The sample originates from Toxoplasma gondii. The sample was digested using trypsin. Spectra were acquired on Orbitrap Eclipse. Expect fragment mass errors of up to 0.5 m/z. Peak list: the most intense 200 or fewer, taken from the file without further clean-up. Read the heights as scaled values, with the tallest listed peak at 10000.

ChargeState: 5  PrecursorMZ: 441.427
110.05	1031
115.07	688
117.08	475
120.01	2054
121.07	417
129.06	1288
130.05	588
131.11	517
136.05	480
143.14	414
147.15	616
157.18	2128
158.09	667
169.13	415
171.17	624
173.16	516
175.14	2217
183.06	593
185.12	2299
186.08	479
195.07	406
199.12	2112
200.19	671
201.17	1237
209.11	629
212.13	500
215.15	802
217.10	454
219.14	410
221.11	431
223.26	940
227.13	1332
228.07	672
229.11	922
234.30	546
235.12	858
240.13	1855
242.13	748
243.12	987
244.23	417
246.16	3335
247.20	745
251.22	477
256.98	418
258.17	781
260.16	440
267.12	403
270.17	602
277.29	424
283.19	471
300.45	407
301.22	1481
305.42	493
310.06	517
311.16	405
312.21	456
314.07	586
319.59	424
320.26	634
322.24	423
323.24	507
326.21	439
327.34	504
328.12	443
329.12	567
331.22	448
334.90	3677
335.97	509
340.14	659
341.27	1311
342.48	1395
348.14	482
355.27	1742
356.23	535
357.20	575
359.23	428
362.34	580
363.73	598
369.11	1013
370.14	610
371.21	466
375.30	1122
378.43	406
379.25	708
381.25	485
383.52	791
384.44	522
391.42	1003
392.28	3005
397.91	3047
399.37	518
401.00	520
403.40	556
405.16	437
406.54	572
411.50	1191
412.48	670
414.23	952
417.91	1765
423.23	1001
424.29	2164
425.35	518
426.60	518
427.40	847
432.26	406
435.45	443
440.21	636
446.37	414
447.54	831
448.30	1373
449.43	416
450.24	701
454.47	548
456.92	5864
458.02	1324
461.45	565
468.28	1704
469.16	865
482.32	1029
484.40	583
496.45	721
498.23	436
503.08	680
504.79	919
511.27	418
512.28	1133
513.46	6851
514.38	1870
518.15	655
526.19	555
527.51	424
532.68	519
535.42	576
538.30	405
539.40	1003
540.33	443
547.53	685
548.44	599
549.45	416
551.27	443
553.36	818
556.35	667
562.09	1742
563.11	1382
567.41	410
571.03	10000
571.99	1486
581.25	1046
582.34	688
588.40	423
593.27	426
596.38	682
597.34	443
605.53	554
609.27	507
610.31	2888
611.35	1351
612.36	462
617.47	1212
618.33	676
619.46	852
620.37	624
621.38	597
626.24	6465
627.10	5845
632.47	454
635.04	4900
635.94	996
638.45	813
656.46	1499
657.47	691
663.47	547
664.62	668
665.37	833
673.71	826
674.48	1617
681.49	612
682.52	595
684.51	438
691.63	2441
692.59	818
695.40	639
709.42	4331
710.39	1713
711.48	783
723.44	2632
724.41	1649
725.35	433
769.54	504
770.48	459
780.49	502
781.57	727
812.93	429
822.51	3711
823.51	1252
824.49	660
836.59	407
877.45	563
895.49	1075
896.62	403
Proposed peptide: VC[+57.0215]AHIGALLQDLEDRHEAR (confident, 99%)
Chemical formula: C92H151N31O30S
Explained intensity: 30%
Protein: Uncharacterized protein (TGME49_234270, S8GEH3)
Protein's organism: Toxoplasma gondii
Order not fixed by the main ion series: V1-C2, H4-I5
Peak identities:
110.05	Imm-H
175.14	y(1)
246.16	y(2)
260.16	b(2)
331.22	b(3)
334.90	y(5) 2+
355.27	b(7) 2+
375.30	y(3)
392.28	y(6) 2+
456.92	y(7) 2+
468.28	b(4) or b(9) 2+
512.28	y(4)
513.46	y(8) 2+
571.03	y(9) 2+
581.25	b(5)
635.04	y(10) 2+
638.45	b(6)
691.63	y(11) 2+
709.42	b(7)
710.39	b(7) isotope
822.51	b(8)
823.51	b(8) isotope
895.49	y(7)-NH3
896.62	y(7)-NH3 isotope